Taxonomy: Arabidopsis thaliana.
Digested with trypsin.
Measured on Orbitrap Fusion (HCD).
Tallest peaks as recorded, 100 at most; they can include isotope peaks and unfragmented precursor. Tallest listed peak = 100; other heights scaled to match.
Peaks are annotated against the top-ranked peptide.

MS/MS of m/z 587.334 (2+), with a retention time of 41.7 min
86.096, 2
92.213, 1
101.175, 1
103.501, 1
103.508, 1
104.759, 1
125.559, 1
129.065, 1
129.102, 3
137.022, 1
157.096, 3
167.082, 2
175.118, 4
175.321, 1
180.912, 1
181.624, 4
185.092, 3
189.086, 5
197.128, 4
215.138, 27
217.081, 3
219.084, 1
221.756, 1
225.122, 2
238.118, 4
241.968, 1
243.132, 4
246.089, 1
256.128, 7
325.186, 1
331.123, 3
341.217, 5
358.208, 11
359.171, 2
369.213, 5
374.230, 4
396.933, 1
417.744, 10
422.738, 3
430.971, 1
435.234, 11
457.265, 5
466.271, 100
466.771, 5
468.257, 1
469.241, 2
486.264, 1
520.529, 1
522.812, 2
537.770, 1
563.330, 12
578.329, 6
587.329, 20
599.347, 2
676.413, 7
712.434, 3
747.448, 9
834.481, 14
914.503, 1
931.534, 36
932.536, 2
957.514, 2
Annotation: 466.271 (y8 2+); 931.534 (y8); 215.138 (a2); 834.481 (y7); 563.330 (y4); 435.234 (y3); 417.744 (y7 2+); 747.448 (y6); 676.413 (y5); 256.128 (int PSA); 578.329 (p-H2O 2+); 369.213 (int IPSA); 466.771 (y8 2+ isotope); 457.265 (y8-H2O 2+); 175.118 (y1); 374.230 (y6 2+); 243.132 (b2); 238.118 (int PSA-H2O); 185.092 (int PS); 157.096 (int PS-CO); 522.812 (y9 2+); 932.536 (y8 isotope); 225.122 (b2-H2O); 86.096 (immonium L/I); 167.082 (int PS-H2O); 914.503 (y8-NH3)
Top candidate: EIPSAIKPYR
Match probability: 99%
Next best: nothing close
Formula: C54H88N14O15
Theoretical neutral mass: 1172.6554 Da
Cleavages seen: 8 of 9
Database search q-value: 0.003
Measured neutral mass: 1172.653 Da
Peptide ends: one end was not made by the enzyme
Residues whose order the peaks leave open: P8-Y9